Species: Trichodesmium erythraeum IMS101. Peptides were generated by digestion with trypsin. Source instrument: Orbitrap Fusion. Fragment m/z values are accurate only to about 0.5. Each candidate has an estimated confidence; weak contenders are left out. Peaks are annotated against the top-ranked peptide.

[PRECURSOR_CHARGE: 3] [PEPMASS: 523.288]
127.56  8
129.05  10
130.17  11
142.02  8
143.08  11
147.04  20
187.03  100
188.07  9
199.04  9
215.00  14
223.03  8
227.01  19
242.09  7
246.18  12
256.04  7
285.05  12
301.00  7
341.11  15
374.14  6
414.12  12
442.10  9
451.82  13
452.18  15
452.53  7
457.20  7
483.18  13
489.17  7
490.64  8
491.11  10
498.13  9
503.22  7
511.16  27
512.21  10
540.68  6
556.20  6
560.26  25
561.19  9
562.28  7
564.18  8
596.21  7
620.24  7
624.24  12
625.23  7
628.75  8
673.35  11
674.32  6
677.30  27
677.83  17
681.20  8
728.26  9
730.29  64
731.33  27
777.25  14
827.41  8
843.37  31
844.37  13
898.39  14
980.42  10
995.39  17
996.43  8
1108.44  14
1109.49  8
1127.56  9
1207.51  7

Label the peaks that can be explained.
  147.04 y1
  246.18 y2
  503.22 y5
  560.26 y6
  673.35 y7
  730.29 y8
  843.37 y9
  980.42 y10
  491.11 y10^2
  1127.56 y11
  564.18 y11^2
  628.75 y12^2
  677.30 y13^2
  452.18 y13^3
  215.00 b2
  129.05 y1-H2O
  341.11 y3-H2O
  596.21 b12-H2O^2
  187.03 a2
  561.19 y6 iso1
  731.33 y8 iso1
  844.37 y9 iso1

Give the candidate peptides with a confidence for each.
1. DVPEFHLGLGSGLVK	very high, 99%